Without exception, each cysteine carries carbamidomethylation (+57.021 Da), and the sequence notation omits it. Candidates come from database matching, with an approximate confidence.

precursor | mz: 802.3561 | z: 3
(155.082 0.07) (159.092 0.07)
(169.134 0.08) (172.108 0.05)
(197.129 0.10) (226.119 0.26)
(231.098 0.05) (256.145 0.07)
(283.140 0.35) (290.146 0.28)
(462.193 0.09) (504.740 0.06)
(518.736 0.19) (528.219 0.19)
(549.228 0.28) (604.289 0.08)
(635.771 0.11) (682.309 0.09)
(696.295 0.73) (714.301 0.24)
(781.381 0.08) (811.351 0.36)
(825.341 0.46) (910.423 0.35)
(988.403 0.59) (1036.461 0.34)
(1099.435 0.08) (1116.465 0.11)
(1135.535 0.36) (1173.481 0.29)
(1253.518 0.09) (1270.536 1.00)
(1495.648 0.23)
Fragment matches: 290.146 -> y2, 462.193 -> y4, 549.228 -> y5, 696.295 -> y6, 825.341 -> y7, 988.403 -> y8, 1116.465 -> y9, 1173.481 -> y10, 1270.536 -> y11, 635.771 -> y11(2+), 1495.648 -> y13, 197.129 -> b2, 781.381 -> b6, 910.423 -> b7, 1135.535 -> b9, 1099.435 -> y9-NH3, 1253.518 -> y11-NH3, 169.134 -> a2, 155.082 -> int PG, 226.119 -> int PQ, 283.140 -> int QPG, 528.219 -> int NFHE, 682.309 -> int PWNFH, 811.351 -> int PWNFHE, 159.092 -> W immonium
Match: VPWNFHEPQPGQYEFSGDRD (confident, 99%)
Chemical formula: C109H145N29O34; Precursor mass error: -1.8 ppm; Intensity explained: 86%; Cleavages seen: 12 of 19; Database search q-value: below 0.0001; Observed mass: 2404.046 Da; Residues the ladder does not order: V1-P2, W3-H6, P8-Q9, G17-D18, R19-D20

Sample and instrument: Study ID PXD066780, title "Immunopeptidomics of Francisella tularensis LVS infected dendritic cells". Keep in mind that nobody digested this sample with a protease before measuring it. The instrument was Q Exactive.